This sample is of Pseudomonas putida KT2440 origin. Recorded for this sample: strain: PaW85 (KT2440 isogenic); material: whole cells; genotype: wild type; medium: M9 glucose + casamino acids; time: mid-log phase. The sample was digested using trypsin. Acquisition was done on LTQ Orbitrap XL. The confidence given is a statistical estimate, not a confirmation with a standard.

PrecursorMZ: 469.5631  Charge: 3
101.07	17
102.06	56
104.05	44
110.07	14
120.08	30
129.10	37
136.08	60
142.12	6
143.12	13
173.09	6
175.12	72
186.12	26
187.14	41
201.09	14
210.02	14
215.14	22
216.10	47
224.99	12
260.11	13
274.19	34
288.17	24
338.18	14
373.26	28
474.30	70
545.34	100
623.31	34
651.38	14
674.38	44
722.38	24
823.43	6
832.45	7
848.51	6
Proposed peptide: QMSPMSAEATVVR (prob. 99%)
Molecular formula: C57H99N17O20S2 | Mass error: -1.3 ppm | Intensity explained: 53% | Bonds covered: 8 of 12 | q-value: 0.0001 | Protein match: Lon protease (lon-II, Q88KI8) | Protein's organism: Pseudomonas putida | Measured neutral mass: 1405.667 Da | Order not fixed by the main ion series: Q1-M2, S3-M5, S6-A7
Fragment annotation: 175.12 y1, 274.19 y2, 373.26 y3, 474.30 y4, 545.34 y5, 674.38 y6, 832.45 y8, 260.11 b2, 101.07 a1, 173.09 int. AT, 201.09 int. AE, 102.06 Imm-E, 104.05 Imm-M